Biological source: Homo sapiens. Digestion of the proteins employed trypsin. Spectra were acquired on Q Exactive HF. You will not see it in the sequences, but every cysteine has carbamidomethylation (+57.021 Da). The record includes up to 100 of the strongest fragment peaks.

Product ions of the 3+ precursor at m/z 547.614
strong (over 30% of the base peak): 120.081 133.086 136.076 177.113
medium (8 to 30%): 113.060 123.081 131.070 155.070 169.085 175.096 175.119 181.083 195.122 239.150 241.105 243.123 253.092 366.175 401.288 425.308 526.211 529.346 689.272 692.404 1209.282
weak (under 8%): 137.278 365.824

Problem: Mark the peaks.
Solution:
- y1, 175.12
- y3, 401.29
- y4, 529.35
- y5, 692.40
- b2, 253.09
- b3, 366.18
- b4, 526.21
- b5, 689.27
- imm(F), 120.08
- imm(Y), 136.08

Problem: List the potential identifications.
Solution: DHICYFLYQILR
P(correct): 0.99

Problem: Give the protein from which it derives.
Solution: Mitogen-activated protein kinase 1 (MAPK1, P28482), residues 124 to 135; it is shared, with other genes numbering 1.

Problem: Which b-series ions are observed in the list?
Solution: b2, b3, b4 and b5.

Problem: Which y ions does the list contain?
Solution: y1, y3, y4 and y5.

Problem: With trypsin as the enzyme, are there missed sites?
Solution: Zero missed sites.